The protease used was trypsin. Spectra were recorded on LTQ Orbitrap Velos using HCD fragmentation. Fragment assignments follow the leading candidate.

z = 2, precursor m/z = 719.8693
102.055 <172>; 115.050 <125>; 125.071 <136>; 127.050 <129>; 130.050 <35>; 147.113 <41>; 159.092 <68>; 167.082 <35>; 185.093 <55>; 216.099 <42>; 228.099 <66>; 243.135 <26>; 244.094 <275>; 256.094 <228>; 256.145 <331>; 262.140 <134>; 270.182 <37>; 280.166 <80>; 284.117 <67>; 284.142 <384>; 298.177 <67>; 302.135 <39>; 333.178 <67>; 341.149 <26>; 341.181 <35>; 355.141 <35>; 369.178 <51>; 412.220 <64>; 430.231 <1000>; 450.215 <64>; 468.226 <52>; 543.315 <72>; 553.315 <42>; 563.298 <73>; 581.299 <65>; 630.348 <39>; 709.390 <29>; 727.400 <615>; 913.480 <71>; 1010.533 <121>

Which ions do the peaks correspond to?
{"y1": 147.11, "y2": 262.14, "y3": 333.18, "y4": 430.23, "y5": 543.32, "y6": 630.35, "y7": 727.40, "y8": 913.48, "y9": 1010.53, "y4-H2O": 412.22, "y7-H2O": 709.39, "a1": 102.06, "int(PS-H2O)": 167.08, "int(PS)": 185.09, "int(EL)": 243.14, "int(PW-CO)": 256.15, "int(PSI-H2O)": 280.17, "int(PW)": 284.14, "int(PSI)": 298.18, "int(PWPS)": 468.23, "Imm-W": 159.09}

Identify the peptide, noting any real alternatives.
1) EGELPWPSIPADK 0.90